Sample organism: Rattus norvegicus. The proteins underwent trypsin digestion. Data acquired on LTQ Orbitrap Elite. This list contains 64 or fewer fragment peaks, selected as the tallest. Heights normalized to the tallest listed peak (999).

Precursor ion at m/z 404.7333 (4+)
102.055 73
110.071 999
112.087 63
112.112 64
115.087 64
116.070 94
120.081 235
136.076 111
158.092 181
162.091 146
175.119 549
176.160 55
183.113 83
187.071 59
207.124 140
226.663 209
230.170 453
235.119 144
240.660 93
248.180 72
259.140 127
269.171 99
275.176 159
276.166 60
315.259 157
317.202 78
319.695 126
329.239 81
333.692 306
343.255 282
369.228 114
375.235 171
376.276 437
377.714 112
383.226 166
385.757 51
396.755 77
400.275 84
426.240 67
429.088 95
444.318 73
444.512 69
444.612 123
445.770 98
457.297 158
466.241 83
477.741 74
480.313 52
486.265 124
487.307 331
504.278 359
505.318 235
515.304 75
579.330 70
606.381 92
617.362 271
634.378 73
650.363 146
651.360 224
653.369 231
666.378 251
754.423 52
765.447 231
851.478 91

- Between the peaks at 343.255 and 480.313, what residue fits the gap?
  Peak-to-peak difference 137.058; matches histidine (H), residue mass 137.059.

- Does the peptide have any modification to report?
  Yes, the peptide has a TMT 6/10/11-plex tag on the N-terminus.

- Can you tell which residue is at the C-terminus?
  R (arginine).

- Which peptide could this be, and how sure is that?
  [TMT6plex]-LHGEVPHIEVTR
Estimated probability: 99%

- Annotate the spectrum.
  y1 +R (175.119), y2 +T (276.166), y3 +V (375.235), y4 +E (504.278), y5 +I (617.362), y6 +H (754.423), y6++ (377.714), y7 +P (851.478), y7++ (426.240), b1 +[TMT6plex]-L (343.255), b2 +H (480.313), b2++ (240.660), b3++ +G (269.171), b4 +E (666.378), b4++ (333.692), b5 +V (765.447), b5++ (383.226), y1-NH3 (158.092), y2-NH3 (259.140), y4-H2O (486.265), a1 (315.259), GE internal (187.071), PH-CO internal (207.124), PH internal (235.119), immonium E (102.055), immonium H (110.071), immonium R-NH3 (112.087), cleaved tag (230.170)

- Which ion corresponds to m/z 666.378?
  The ion at m/z 666.378 is b4, corresponding to the first 4 residues (LHGE), charge 1+.

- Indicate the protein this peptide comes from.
  RAB11-binding protein RELCH (Relch, A0A8I5ZRA1), residues 785 to 796.

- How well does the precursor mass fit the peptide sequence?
  The calculated m/z comes out at 404.7334, for an error of -0.2 ppm.

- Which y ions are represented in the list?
  y1, y2, y3, y4, y5, y6 and y7.